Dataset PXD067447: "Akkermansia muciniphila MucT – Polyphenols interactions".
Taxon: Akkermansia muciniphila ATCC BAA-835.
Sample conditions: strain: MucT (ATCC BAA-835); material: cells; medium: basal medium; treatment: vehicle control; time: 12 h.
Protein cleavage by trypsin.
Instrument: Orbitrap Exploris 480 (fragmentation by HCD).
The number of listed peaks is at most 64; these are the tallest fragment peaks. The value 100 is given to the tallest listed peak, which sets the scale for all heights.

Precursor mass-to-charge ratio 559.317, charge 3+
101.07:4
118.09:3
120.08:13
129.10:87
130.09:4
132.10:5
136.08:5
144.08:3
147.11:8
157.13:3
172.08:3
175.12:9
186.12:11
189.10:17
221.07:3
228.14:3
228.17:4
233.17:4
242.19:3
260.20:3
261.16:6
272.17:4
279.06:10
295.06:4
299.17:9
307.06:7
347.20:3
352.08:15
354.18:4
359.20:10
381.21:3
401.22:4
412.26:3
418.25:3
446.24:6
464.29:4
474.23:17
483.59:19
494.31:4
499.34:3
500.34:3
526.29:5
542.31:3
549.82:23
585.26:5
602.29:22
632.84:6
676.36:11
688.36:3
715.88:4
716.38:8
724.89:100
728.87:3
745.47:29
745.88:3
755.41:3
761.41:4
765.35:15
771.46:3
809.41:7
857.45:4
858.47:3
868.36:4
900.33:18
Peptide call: VKPSFLKDMEAVRR
Certainty: very likely
Not ruled out: -
Modified residues: none
Chemical formula: C74H126N22O20S
Calculated monoisotopic mass: 1674.9239 Da
Intensity explained: 31%
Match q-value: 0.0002
Precursor neutral mass: 1674.929 Da
Order not fixed by the main ion series: F5-D8, M9-R13
Fragment matches: y12^2 724.89, y12^3 483.59, imm(F) 120.08, y11^2 676.36, y1 175.12, y12-NH3^2 716.38, y10^2 632.84, y13^3 526.29, y6 761.41, y12-H2O^2 715.88, b2 228.17, b4 412.26, y6^2 381.21, int. PSFLKD 688.36